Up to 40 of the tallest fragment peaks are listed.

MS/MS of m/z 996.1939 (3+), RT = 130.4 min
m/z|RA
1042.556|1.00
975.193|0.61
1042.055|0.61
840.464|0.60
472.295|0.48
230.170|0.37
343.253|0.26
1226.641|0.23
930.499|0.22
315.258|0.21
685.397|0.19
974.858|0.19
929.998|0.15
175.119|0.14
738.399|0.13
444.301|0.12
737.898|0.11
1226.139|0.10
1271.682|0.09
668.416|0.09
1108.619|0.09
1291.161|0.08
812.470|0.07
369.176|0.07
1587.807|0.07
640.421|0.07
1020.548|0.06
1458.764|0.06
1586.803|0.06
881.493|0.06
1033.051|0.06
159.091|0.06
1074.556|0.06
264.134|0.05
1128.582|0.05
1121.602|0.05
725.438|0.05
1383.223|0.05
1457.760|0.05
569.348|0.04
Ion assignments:
159.091: immonium W
175.119: y1
230.170: cleaved tag
315.258: a1
343.253: b1
369.176: int PVGD
444.301: a2
472.295: b2
569.348: b3
640.421: a4
668.416: b4
685.397: y7
725.438: b5
737.898: y13²⁺
738.399: y13²⁺ 13C
812.470: a6
840.464: b6
881.493: y9-NH3
974.858: precursor-CH4SO³⁺
975.193: precursor-CH4SO³⁺ 13C
1020.548: b8-H2O
1108.619: y11-NH3
1121.602: b9-CH4SO
1271.682: y12-NH3
1457.760: y13-NH3
1458.764: y13-NH3 13C
1586.803: y14-NH3
1587.807: y14-NH3 13C
Sequence: (tmt)-IEPVGDPTM(ox)VVEWYLNGRPLAASAR
Conf.: highly likely, 90%
Chemical formula: C131[13C]4H213N34[15N]O39S | Calculated monoisotopic mass: 2985.5585 Da | Mass error: +0.5 ppm | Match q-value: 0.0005 | Protein match: Titin (sls, Q9I7U4) | Protein's organism: Drosophila melanogaster | Order not shown by the fragments: P7-E12, W13-R18, P19-A24

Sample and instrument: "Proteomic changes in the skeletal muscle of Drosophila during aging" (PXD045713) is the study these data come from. Taxonomy: Drosophila melanogaster. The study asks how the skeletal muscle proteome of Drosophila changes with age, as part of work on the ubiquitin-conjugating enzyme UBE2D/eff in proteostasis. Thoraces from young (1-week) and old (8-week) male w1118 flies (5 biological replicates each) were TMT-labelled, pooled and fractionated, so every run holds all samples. Experimental condition: run type: fraction series; strain: w1118; material: thorax (skeletal muscle), male; mixed conditions: age 1 week and 8 weeks; fraction: 2. The proteins were cleaved with trypsin. Spectra were recorded on Orbitrap Fusion using HCD fragmentation.